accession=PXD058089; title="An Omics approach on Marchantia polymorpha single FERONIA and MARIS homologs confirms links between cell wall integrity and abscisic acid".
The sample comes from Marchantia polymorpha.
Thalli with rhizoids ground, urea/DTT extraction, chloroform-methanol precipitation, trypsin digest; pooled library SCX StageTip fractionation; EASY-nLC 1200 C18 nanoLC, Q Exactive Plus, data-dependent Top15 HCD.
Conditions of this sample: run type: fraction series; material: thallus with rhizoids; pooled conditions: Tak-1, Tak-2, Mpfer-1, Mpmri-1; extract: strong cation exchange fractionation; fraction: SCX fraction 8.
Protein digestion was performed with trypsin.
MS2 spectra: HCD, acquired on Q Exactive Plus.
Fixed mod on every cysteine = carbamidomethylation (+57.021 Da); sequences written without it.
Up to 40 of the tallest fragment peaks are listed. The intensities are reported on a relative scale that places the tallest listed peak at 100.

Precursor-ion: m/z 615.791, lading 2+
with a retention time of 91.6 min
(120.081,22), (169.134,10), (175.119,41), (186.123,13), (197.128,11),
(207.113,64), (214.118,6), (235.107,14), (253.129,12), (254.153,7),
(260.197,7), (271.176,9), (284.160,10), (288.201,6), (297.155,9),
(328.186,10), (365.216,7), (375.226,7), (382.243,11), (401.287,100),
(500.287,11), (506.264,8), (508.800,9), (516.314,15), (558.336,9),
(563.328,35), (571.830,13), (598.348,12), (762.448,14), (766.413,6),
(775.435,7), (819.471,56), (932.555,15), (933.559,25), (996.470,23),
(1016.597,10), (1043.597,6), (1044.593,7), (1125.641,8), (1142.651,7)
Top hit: SFDDFLMDLK (0.99)
Mods: none
Elemental formula: C56H83N11O18S
Share of listed intensity explained: 22%
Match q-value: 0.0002
Observed mass: 1229.567 Da
Order not fixed by the main ion series: S1-F2, F5-L6, L9-K10
Ions assigned: imm(F) 120.081; a2 207.113; b2 235.107; y2 260.197; y3 375.226; y4 506.264; y6 766.413; y8 996.470